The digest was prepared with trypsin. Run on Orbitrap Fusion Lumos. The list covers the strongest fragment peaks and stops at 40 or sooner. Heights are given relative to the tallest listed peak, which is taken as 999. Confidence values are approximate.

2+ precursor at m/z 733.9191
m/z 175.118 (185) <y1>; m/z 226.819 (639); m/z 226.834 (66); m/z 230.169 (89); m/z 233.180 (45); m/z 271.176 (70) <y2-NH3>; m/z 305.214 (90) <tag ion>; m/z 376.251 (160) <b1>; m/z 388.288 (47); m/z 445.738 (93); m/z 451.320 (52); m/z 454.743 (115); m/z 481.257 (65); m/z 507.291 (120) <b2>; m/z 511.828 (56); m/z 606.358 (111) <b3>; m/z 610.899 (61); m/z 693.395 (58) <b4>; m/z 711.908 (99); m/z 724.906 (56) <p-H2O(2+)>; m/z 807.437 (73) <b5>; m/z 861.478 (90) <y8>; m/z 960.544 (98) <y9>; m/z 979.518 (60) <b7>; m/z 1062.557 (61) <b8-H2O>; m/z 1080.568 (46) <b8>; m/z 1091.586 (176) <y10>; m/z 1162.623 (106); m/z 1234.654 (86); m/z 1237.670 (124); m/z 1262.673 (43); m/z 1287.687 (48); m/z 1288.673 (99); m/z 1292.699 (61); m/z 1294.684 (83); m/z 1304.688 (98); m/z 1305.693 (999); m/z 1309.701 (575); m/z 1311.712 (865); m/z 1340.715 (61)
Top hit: [TMTpro]-AMVSNTATVLR
Confidence: 99%
Close rivals: none in contention
Modified residues: a TMTpro tag on the N-terminus
Elemental formula: C56[13C]7H112N16[15N]2O19S
Bond coverage: 8 of 10
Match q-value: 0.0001
Observed mass: 1465.824 Da
Order taken from the database: T6-A7, V9-L10